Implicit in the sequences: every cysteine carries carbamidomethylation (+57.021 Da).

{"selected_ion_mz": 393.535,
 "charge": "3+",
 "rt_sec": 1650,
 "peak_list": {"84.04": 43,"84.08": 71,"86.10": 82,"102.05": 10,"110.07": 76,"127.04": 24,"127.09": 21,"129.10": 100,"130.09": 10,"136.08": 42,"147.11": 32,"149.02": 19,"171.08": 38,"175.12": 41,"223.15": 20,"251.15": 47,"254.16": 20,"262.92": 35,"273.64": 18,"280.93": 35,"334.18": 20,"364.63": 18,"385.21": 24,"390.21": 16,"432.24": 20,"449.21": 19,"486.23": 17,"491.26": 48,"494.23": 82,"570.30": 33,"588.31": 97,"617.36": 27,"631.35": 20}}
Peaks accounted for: y1 +R = 175.12, y3 +SQ = 390.21, y4 +T = 491.26, y5 +P = 588.31, b2 +HL = 251.15, b4 +EN = 494.23, y5-H2O = 570.30, y6-H2O 2+ = 334.18, a2 = 223.15, immonium E-H2O = 84.04, immonium L/I = 86.10, immonium E = 102.05, immonium H = 110.07
Best match: HLENPPTSQR (prob. 99%)
Modifications: none | Theoretical neutral mass: 1177.5840 Da | Intensity explained: 50% | Bond coverage: 6 of 9 | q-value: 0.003 | Source protein: Uncharacterized protein KIAA1671 (KIAA1671, Q9BY89) | Position in protein: 719-728 | Species: Homo sapiens | Measured neutral mass: 1177.583 Da | Stretches of unproven order: H1-L2, E3-N4, S8-Q9

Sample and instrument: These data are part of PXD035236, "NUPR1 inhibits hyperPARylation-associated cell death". Taxon: Homo sapiens. Recorded for this sample: strain: MiaPaCa-2; material: cell lysate immunoprecipitate; genotype: Flag-NUPR1 overexpression; treatment: glucose starvation; time: 24 h; extract: anti-Flag immunoprecipitation. Digestion was done with trypsin. Instrument: Q Exactive Plus; fragmentation: HCD.